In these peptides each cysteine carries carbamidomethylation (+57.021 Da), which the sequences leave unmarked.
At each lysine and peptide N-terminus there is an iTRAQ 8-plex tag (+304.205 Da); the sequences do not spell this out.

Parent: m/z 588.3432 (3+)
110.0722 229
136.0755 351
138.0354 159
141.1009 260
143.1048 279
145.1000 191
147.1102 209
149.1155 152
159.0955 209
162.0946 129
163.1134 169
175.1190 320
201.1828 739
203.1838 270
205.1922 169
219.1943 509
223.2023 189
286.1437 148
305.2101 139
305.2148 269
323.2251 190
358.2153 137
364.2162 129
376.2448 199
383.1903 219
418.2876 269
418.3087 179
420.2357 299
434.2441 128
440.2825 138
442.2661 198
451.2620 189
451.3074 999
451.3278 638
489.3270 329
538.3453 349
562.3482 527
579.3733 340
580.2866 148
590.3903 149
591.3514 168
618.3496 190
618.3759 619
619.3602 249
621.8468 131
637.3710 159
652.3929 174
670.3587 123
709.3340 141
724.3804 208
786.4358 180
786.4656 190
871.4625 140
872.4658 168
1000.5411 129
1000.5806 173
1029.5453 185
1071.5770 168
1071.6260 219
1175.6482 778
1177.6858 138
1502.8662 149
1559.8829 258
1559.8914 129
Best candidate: IAEPAVDALQK
Conf.: 50%
Could also be: IAEPAVDAIQK, 50%
These differ only by I and L, which have the same mass.
Precursor neutral mass: 1762.008 Da
Matched peaks for the leading candidate: y1 (451.3278), y2 (579.3733), b1 (418.2876), b2 (489.3270), b3 (618.3759), b5 (786.4656), b7 (1000.5806), b8 (1071.5770), y2-NH3 (562.3482), a3 (590.3903), int(AVD) (286.1437), int(PAVD) (383.1903), whole tag (305.2101)

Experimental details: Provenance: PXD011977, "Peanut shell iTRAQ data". The material is from Arachis hypogaea. Sample details: run type: fraction series; material: shell; extract: high-pH reversed-phase peptide fraction; itraq channels: mixed treatment conditions. Cleavage enzyme: trypsin. Tandem mass spectra were obtained on TripleTOF 5600.